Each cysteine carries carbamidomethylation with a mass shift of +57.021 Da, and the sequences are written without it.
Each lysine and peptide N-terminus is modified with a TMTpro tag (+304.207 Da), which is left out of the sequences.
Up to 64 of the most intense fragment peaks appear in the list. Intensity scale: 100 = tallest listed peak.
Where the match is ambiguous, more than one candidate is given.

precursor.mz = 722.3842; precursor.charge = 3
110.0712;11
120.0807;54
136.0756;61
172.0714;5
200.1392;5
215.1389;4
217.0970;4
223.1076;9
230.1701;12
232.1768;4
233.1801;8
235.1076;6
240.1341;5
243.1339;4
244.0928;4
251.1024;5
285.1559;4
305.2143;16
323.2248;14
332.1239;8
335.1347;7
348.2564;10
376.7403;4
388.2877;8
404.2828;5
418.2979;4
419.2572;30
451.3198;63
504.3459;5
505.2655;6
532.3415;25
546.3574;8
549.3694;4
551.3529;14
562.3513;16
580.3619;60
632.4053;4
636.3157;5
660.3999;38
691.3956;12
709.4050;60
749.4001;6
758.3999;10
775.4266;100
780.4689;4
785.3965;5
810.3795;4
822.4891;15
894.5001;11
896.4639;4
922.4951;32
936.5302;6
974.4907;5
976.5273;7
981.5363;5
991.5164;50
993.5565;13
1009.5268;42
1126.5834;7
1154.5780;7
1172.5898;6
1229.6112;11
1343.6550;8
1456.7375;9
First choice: NLQDFSYGNLEEK
Certainty: 99%
Also possible: none
Precursor mass error: +0.5 ppm; Share of listed intensity explained: 83%; Backbone bonds with an ion: 12 of 12; Taxon: Rattus norvegicus; Observed mass: 2164.131 Da
Ion assignments:
  451.3198 y1
  580.3619 y2
  709.4050 y3
  822.4891 y4
  936.5302 y5
  993.5565 y6
  419.2572 b1
  532.3415 b2
  660.3999 b3
  775.4266 b4
  922.4951 b5
  1009.5268 b6
  1172.5898 b7
  1229.6112 b8
  1343.6550 b9
  1456.7375 b10
  562.3513 y2-H2O
  691.3956 y3-H2O
  976.5273 y6-NH3
  758.3999 b4-NH3
  991.5164 b6-H2O
  1154.5780 b7-H2O
  504.3459 a2
  632.4053 a3
  894.5001 a5
  981.5363 a6
  172.0714 int. GN
  215.1389 int. LE-CO
  217.0970 int. FS-H2O
  223.1076 int. SY-CO
  235.1076 int. FS
  243.1339 int. LE
  244.0928 int. QD
  251.1024 int. SY
  285.1559 int. GNL
  335.1347 int. YGN
  120.0807 Imm-F
  136.0756 Imm-Y
  305.2143 whole tag

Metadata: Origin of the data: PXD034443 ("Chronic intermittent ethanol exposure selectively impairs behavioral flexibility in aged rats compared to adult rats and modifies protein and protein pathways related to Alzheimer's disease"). organism=Rattus norvegicus. Conditions of this sample: material: hippocampus; time: aged (70 weeks old at start); tmt mix: ethanol gavage and water gavage rats; fraction: 23. Protease for the digest: trypsin. Acquisition instrument: Q Exactive HF.